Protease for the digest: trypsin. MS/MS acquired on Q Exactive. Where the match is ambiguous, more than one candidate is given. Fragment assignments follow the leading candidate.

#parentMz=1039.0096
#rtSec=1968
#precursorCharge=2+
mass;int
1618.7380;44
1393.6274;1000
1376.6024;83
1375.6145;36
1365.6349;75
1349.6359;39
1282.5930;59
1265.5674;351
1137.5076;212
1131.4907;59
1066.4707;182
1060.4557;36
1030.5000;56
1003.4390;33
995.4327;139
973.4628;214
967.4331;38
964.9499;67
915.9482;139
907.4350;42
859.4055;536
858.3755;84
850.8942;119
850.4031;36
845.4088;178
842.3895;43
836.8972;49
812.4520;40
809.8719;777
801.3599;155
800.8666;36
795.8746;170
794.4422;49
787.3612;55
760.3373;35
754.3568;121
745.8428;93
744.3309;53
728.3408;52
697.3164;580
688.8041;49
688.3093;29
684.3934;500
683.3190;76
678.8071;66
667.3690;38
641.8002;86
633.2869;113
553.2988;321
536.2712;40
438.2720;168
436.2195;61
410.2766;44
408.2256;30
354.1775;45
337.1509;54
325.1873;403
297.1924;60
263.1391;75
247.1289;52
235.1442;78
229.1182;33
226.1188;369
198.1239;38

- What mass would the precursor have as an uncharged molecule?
  Using (m/z − 1.00728) × 2, the mass is 2076.005 Da.

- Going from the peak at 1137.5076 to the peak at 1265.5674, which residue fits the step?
  The gap equals 128.0598 and corresponds to glutamine (Q), which has a residue mass of 128.0586.

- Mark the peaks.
  - y2+, 247.1289
- y6+, 684.3934
- y7+, 812.4520
- b2+, 263.1391
- b7+, 744.3309
- b8+, 858.3755
- b9+, 995.4327
- b10+, 1066.4707
- b11+, 1137.5076
- b12+, 1265.5674
- b12++, 633.2869
- b13+, 1393.6274
- b13++, 697.3164
- b14++, 745.8428
- b15+, 1618.7380
- b15++, 809.8719
- b16++, 859.4055
- b17++, 915.9482
- b18++, 973.4628
- y2-H2O+, 229.1182
- y7-H2O+, 794.4422
- b13-H2O+, 1375.6145
- b13-NH3+, 1376.6024
- b13-H2O++, 688.3093
- b13-NH3++, 688.8041
- b15-H2O++, 800.8666
- b15-NH3++, 801.3599
- b16-H2O++, 850.4031
- b16-NH3++, 850.8942
- b17-NH3++, 907.4350
- b18-NH3++, 964.9499
- a2+, 235.1442
- a9+, 967.4331
- a13+, 1365.6349
- parent-NH3++, 1030.5000
- int QP-CO, 198.1239
- int QP, 226.1188
- int PQV, 325.1873
- int QQP, 354.1775
- int PQVL, 438.2720
- int PQVLD, 553.2988

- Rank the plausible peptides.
  VYAGSEHNHAAQQPQVLDI (0.99)

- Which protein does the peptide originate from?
  Large ribosomal subunit protein uL13 (rplM, Q7N078), residues 124 to 142.

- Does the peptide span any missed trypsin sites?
  The peptide contains none.

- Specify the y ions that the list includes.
  y2, y6 and y7.

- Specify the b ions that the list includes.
  b2, b7, b8, b9, b10, b11, b12, b13, b14, b15, b16, b17 and b18.